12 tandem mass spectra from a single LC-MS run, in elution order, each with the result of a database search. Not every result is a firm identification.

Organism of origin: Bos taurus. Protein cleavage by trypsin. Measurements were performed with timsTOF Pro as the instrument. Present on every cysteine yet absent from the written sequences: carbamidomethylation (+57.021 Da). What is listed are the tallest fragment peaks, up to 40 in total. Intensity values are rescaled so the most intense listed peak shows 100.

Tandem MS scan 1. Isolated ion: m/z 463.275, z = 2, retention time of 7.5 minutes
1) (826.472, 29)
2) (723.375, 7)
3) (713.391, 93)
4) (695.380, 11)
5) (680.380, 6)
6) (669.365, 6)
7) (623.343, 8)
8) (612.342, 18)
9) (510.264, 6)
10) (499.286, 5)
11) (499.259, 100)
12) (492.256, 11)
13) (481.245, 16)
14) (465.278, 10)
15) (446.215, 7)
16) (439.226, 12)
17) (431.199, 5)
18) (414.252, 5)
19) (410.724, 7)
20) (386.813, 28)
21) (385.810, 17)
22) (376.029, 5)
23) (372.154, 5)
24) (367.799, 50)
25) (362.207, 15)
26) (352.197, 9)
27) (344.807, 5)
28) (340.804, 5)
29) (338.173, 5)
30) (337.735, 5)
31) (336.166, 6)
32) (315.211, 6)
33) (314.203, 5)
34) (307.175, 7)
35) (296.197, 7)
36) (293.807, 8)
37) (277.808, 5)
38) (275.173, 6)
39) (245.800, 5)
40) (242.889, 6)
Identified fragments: 499.259 [y5], 713.391 [y7], 826.472 [y8], 612.342 [y6], 481.245 [y5-H2O], 362.207 [y4], 439.226 [internal-TIHS], 695.380 [y7-H2O], 465.278 [internal-LTIH], 352.197 [internal-TIH], 296.197 [b3-H2O], 275.173 [y3], 314.203 [b3]
Best match: VLTIHSAGK
Match confidence: secure, 99%
Source protein: Poly [ADP-ribose] polymerase (PARP16, A0A3Q1M0E5)
Location: 158-166
Residues the ladder does not order: A7-K9

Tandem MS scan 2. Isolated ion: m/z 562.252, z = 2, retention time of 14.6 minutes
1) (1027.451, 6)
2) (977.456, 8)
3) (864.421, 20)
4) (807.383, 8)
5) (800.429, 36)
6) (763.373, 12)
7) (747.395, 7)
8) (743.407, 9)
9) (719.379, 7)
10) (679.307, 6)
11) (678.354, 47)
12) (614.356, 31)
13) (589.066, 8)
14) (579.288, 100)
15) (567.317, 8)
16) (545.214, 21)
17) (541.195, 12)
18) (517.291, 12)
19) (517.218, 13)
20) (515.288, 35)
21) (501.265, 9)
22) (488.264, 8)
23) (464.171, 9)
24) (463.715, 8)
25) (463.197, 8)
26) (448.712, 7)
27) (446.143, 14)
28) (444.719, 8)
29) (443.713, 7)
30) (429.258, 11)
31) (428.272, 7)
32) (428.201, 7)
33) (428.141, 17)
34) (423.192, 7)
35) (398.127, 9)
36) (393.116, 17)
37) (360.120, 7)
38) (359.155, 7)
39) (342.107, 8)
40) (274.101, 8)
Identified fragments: 579.288 [y5], 678.354 [y6], 515.288 [y5-CH4SO], 614.356 [y6-CH4SO], 545.214 [b6], 864.421 [y8], 428.141 [b5-H2O], 446.143 [b5], 517.218 [a6], 807.383 [y7]
Best match: SGDGEVSGLM[+15.9949]R
Match confidence: probable, 90%
Source protein: Transcription intermediary factor 1-beta (TRIM28, E1BJG5)
Location: 476-486
Residues the ladder does not order: S1-D3, S7-R11

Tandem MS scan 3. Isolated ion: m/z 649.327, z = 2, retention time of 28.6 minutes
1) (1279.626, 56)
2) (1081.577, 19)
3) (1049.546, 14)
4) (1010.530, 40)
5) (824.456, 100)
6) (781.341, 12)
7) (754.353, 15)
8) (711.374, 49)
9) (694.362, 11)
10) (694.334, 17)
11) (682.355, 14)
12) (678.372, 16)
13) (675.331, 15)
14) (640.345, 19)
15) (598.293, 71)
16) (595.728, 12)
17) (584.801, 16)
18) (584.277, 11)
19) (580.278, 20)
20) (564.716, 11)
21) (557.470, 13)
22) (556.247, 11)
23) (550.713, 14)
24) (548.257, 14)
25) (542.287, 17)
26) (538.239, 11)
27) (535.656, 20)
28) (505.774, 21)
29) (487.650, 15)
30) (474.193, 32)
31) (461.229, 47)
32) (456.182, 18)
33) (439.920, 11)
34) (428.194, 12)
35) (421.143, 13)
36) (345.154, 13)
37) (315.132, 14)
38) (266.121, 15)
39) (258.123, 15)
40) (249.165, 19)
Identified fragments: 824.456 [y7], 598.293 [y5], 711.374 [y6], 461.229 [y4], 1010.530 [y8], 474.193 [b4], 505.774 [y8++], 580.278 [y5-H2O], 1081.577 [y9], 456.182 [b4-H2O], 584.801 [y10++], 266.121 [internal-HQ], 258.123 [internal-AW], 682.355 [b6-H2O], 345.154 [internal-SAW], 694.362 [y6-NH3]
Best match: ESAWILHQEGK
Match confidence: secure, 99%
Source protein: Mitochondrial poly(A) polymerase (MTPAP, F1MSM5)
Location: 506-516
Residues the ladder does not order: Q8-K11

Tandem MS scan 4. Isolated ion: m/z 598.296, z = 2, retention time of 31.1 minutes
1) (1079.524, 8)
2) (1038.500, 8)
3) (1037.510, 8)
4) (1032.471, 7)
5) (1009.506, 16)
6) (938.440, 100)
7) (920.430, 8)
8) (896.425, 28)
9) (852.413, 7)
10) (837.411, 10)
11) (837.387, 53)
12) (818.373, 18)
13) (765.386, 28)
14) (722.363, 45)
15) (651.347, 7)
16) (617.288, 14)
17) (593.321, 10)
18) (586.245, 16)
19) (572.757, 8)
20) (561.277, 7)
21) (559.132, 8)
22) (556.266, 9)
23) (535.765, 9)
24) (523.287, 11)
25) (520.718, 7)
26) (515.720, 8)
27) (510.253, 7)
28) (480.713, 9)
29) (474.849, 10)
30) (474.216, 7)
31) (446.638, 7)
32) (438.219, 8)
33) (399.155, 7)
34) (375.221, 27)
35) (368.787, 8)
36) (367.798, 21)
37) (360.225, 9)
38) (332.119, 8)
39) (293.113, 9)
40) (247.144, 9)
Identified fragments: 938.440 [y8], 837.387 [y7], 722.363 [y6], 375.221 [y3], 593.321 [y5], 247.144 [internal-FV], 920.430 [b9], 1037.510 [y9], 474.216 [b5], 510.253 [y9-H2O++]
Best match: GTVTDEAFVEK
Match confidence: secure, 99%
Source protein: Beta-1,4-galactosyltransferase (B4GALT4, F6RH18)
Location: 61-71
Residues the ladder does not order: G1-T2, A7-F8, E10-K11

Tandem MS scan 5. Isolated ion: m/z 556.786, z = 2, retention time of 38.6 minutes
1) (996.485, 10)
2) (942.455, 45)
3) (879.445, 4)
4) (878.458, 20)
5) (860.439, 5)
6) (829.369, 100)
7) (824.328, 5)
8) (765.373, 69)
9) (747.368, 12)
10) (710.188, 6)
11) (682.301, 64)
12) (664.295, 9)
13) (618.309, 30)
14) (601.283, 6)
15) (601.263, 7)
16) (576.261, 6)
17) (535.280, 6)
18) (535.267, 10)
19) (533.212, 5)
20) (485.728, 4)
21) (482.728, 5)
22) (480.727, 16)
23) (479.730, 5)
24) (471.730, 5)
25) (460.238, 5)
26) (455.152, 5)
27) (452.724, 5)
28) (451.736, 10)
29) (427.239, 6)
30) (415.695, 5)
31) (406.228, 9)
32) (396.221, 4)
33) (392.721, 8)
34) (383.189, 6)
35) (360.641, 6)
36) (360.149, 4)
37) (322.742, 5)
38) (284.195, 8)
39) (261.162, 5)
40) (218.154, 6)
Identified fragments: 829.369 [y7], 765.373 [y7-CH4SO], 682.301 [y6], 942.455 [y8], 618.309 [y6-CH4SO], 878.458 [y8-CH4SO], 535.267 [y5], 406.228 [y4], 664.295 [y6-H2O], 284.195 [b3], 471.730 [y8++]
Best match: GLIFM[+15.9949]ETSAK
Match confidence: secure, 98%
Residues the ladder does not order: G1-L2, T7-K10

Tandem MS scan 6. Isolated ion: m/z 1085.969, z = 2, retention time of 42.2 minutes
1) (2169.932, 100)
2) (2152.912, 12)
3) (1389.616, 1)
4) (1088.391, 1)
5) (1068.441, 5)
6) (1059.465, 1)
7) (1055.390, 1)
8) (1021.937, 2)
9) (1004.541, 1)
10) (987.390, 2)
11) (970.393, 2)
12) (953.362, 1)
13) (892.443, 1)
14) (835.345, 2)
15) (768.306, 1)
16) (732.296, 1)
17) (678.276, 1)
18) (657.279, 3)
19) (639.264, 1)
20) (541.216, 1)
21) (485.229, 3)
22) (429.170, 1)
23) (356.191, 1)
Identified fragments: 1068.441 [b10-H2O], 485.229 [b4], 657.279 [b6], 1021.937 [y18++], 970.393 [y8-H2O], 987.390 [b9], 835.345 [y15-NH3++], 356.191 [b3], 639.264 [b6-H2O], 768.306 [b7-NH3]
Best match: QNIEGDQSDVPM[+15.9949]ETETSFK
Match confidence: probable, 90%
Source protein: Heat shock 70 kDa protein 4L (HSPA4L, A0A3Q1M7L5)
Location: 684-702
Residues the ladder does not order: N2-I3, G5-D6, Q7-D9, V10-K19

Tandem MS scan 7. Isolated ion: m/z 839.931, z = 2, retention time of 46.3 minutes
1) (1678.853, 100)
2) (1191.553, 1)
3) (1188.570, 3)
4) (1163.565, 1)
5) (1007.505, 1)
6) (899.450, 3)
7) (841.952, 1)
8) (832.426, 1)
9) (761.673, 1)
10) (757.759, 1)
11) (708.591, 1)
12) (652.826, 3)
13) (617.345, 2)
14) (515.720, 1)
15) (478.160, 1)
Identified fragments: 899.450 [b8], 652.826 [b11++], 617.345 [y5], 1163.565 [a10], 1191.553 [b10]
Best match: VRALEESNYELEVK
Match confidence: probable, 90%
Source protein: Keratin, type I cytoskeletal 10 (KRT10, P06394)
Location: 145-158
Residues the ladder does not order: V1-N8, E12-K14

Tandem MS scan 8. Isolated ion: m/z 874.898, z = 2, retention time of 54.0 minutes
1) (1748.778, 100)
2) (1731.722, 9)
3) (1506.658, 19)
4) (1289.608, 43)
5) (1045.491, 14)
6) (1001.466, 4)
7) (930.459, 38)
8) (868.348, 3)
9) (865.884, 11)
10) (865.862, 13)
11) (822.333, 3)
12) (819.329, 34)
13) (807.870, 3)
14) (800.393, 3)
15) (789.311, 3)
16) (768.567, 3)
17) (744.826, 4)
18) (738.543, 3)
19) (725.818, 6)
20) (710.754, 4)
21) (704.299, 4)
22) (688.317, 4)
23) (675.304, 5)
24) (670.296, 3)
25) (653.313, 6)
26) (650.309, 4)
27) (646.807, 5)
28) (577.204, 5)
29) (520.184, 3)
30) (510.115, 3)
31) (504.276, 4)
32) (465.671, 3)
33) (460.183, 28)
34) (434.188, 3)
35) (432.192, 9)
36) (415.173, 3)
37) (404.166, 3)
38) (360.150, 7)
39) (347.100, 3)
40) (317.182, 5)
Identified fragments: 1748.778 [precursor], 1289.608 [y12], 930.459 [y9], 819.329 [b7], 460.183 [b4], 1506.658 [y14], 1045.491 [y10], 865.884 [precursor-H2O++], 432.192 [a4], 704.299 [b6], 504.276 [y4], 744.826 [y14-H2O++], 347.100 [internal-EGC], 520.184 [internal-CPFD]
Best match: LEGCPFDPSNGADLTR
Match confidence: probable, 90%
Source protein: NLR family pyrin domain containing 8 (NLRP8, E1BL33)
Location: 797-812
Residues the ladder does not order: L1-E2, G3-C4, P5-F6, P8-A12, D13-R16

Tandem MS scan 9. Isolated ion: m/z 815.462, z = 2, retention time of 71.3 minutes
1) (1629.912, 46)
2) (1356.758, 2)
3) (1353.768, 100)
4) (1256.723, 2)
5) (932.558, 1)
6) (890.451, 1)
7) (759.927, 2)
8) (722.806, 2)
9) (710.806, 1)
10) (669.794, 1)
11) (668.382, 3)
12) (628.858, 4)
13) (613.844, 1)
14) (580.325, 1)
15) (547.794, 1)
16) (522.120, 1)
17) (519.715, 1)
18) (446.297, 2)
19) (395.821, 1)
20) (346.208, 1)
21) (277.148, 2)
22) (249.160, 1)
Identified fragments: 1353.768 [y12], 1629.912 [precursor], 628.858 [y11++], 668.382 [y12-H2O++], 1256.723 [y11], 446.297 [y4], 249.160 [a2], 346.208 [a3]
Best match: LYPPLDTIRDVSLK
Match confidence: uncertain, 60%

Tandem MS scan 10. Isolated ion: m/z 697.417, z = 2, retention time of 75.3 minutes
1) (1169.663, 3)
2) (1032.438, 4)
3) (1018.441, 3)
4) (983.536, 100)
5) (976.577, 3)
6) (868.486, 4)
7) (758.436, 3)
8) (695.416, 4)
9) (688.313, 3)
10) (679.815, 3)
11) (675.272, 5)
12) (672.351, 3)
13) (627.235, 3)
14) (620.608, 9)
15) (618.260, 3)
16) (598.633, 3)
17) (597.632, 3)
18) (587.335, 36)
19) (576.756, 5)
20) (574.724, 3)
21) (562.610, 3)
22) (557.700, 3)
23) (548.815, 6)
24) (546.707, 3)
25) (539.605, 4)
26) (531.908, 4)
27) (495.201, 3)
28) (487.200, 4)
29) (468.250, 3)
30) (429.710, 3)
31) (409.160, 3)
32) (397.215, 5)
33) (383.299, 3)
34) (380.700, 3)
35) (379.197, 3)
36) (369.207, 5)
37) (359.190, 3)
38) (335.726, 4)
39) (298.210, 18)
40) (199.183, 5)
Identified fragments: 983.536 [y9], 587.335 [y5], 298.210 [b3], 548.815 [y10++], 199.183 [a2], 868.486 [y8-H2O], 359.190 [y3-H2O]
Best match: LIAIPEGIPIETK
Match confidence: probable, 90%
Source protein: Leucine rich repeat and Ig domain containing 2 (LINGO2, A0AAA9SHP1)
Location: 48-60
Residues the ladder does not order: L1-A3, P5-I8, P9-K13

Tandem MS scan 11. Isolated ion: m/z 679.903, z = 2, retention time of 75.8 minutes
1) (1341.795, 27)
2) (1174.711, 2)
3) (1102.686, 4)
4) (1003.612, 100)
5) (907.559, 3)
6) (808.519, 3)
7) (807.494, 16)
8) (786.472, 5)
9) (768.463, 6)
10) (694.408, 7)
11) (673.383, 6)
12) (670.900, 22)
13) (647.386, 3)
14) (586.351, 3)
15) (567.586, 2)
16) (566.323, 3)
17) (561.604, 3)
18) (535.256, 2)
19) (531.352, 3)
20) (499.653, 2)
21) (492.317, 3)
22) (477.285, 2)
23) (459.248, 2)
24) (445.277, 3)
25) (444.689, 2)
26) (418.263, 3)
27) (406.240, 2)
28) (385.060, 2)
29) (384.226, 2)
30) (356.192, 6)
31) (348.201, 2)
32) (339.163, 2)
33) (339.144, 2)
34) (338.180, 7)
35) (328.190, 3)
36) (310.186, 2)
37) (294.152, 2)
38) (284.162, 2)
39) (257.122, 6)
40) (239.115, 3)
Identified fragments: 1003.612 [y9], 670.900 [precursor-H2O++], 807.494 [y7], 694.408 [y6], 338.180 [b4-H2O], 257.122 [b3], 356.192 [b4], 1102.686 [y10], 239.115 [b3-H2O], 418.263 [y4], 445.277 [y8-NH3++], 531.352 [y5], 647.386 [b7-H2O], 339.163 [b4-NH3]
Best match: QGAVPVLYLSLAK
Match confidence: secure, 99%
Source protein: Uncharacterized LOC507942 (MGC152281, A0A3Q1LUA6)
Location: 272-284
Residues the ladder does not order: Q1-A3, P5-V6, S10-K13

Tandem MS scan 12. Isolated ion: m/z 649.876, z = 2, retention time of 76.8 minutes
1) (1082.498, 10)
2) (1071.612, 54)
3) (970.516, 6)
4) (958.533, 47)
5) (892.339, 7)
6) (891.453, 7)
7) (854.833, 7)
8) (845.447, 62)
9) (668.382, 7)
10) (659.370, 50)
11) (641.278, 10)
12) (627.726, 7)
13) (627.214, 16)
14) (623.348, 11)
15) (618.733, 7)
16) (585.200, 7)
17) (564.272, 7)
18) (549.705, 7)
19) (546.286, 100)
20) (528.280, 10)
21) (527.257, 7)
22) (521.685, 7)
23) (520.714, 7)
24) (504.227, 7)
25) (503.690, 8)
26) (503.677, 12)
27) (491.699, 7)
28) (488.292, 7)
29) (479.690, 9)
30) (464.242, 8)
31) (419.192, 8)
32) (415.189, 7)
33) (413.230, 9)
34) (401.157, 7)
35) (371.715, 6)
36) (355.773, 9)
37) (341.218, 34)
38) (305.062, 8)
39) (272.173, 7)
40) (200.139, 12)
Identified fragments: 546.286 [y6], 845.447 [y8], 1071.612 [y10], 659.370 [y7], 958.533 [y9], 341.218 [b3], 200.139 [a2], 623.348 [b5-NH3], 528.280 [y6-H2O]
Best match: NIIIWLPTGSGK
Match confidence: probable, 90%
Residues the ladder does not order: N1-I2, P7-K12